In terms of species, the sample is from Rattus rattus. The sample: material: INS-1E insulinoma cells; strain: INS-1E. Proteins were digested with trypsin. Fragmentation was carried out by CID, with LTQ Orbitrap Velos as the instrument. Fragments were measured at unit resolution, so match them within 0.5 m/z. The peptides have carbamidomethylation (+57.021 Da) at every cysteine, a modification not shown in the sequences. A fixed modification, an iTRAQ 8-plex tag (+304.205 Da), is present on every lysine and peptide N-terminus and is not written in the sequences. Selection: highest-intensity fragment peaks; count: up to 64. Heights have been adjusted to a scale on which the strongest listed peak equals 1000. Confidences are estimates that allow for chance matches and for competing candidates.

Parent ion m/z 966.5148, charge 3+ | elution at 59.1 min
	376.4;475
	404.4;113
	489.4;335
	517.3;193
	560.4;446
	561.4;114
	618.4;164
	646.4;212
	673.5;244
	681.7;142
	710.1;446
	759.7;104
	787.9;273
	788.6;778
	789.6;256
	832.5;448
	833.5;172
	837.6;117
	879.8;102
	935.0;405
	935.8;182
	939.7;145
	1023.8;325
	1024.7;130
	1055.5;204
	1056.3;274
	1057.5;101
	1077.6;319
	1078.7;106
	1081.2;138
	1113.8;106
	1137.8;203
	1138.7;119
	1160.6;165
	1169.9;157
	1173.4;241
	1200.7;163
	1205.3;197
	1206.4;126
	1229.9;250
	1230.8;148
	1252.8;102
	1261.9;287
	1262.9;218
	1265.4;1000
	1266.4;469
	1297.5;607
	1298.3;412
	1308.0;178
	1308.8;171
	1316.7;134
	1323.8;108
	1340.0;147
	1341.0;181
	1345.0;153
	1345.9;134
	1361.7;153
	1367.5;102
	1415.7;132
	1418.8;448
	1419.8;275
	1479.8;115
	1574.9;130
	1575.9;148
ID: ALALDCEM[Oxidation]VGVGPKGEESIAAR (99%)
Chemical formula: C109[13C]14H209N33[15N]2O40S2
Calculated mass: 2896.5248 Da
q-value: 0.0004
Protein match: RNA exonuclease 4 (Rexo4, F7ESM1)
Location: 250-271
Neutral mass: 2896.523 Da
Residues whose order the peaks leave open: C6-E7, P13-K14, G15-E16, S18-R22
Explained peaks:
b1: 376.4
b2: 489.4
y5: 517.3
b3: 560.4
b3 iso1: 561.4
y6: 646.4
b4: 673.5
y10^2: 681.7
y11^2: 710.1
y12^2: 759.7
y13^2: 787.9
y8: 832.5
y8 iso1: 833.5
y14^2: 837.6
y17^2: 1055.5
b7: 1077.6
b7 iso1: 1078.7
y19-18^2: 1160.6
y19^2: 1169.9
y20^2: 1205.3
y21-18^2: 1252.8
y21^2: 1261.9
b9: 1323.8
y10: 1361.7
y11: 1418.8
y11 iso1: 1419.8
b11: 1479.8
y13: 1574.9
y13 iso1: 1575.9